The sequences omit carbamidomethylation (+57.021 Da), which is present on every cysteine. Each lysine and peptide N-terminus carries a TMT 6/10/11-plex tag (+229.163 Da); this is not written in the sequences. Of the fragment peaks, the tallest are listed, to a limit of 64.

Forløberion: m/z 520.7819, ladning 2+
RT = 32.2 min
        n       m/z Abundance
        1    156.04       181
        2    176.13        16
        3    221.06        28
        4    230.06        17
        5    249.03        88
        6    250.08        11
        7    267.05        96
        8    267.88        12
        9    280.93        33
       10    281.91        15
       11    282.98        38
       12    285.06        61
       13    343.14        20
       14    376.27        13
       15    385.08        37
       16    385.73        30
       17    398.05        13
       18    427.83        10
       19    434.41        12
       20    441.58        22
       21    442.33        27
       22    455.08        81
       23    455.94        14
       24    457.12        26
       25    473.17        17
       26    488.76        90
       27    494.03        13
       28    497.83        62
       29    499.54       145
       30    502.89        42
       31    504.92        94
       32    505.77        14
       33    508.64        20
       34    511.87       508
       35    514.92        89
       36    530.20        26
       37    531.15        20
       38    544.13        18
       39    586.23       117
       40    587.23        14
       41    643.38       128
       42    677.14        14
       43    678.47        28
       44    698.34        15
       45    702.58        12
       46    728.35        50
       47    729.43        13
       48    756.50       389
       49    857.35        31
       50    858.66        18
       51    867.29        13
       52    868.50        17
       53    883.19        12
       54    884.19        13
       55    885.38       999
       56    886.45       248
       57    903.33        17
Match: INEGLEH
Confidence in the match: 99%
Molecular formula: C42[13C]4H74N11[15N]O15
Theoretical neutral mass: 1039.5501 Da
Explained intensity: 70%
Bonds covered: 5 of 6
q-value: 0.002
Neutral mass: 1039.549 Da
Specificity: one end was not made by the enzyme
Residues the ladder does not order: I1-N2
Labelled peaks:
* 156.04 = y1 +H
* 285.06 = y2 +E
* 455.08 = y4 +GL
* 457.12 = b2 +IN
* 586.23 = b3 +E
* 643.38 = b4 +G
* 756.50 = b5 +L
* 885.38 = b6 +E
* 267.05 = y2-H2O
* 728.35 = a5
* 857.35 = a6
* 511.87 = prec-H2O(2+)
* 455.94 = y4 isotope
* 587.23 = b3 isotope
* 886.45 = b6 isotope

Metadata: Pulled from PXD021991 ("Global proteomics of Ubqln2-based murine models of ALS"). Species in the dataset: Homo sapiens and Mus musculus. Recorded for this sample: material: hippocampus; tmt channels: Ubqln2 knockout and wild type littermates mixed; method: TMT10-plex SPS-MS3, Orbitrap Fusion; fraction: 7. The proteins were cleaved with trypsin. Fragmentation by CID. Fragment masses are of low resolution, good to about 0.5 m/z.